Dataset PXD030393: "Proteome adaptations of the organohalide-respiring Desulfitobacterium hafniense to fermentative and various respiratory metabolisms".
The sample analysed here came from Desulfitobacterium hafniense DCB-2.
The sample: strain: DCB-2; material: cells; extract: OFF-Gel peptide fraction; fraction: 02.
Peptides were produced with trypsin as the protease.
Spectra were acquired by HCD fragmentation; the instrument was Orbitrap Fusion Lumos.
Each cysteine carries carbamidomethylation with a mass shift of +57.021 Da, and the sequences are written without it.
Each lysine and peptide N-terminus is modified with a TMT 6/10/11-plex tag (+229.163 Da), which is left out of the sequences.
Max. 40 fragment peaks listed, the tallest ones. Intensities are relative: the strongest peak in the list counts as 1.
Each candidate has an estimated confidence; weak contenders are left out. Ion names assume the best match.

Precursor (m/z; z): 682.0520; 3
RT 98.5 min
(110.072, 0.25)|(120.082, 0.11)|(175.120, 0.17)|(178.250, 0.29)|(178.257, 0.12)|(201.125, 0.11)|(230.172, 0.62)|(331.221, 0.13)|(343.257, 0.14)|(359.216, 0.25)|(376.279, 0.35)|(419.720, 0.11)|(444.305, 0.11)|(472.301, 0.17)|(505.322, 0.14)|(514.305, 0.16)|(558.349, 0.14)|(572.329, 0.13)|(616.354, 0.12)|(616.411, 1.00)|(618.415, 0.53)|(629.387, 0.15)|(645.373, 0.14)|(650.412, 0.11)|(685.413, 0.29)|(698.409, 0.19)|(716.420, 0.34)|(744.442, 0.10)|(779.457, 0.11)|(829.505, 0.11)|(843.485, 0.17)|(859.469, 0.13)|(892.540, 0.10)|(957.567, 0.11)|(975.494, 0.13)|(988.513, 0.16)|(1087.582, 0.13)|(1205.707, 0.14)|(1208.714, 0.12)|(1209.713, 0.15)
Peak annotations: 175.120 is y1+, 645.373 is y6+, 744.442 is y7+, 859.469 is y8+, 988.513 is y9+, 1087.582 is y10+, 331.221 is b1+, 444.305 is b2+, 558.349 is b3+, 629.387 is b4+, 716.420 is b5+, 829.505 is b6+, 957.567 is b7+, 698.409 is b5-H2O+, 230.172 is tag ion
Possible identities:
  TLNASIQVEDVSQALAR (secure)
Elemental formula: C84[13C]4H151N24[15N]O30
Precursor mass error: +8.7 ppm
Intensity explained: 34%
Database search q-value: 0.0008
Measured neutral mass: 2043.134 Da
Residues whose order the peaks leave open: S12-A16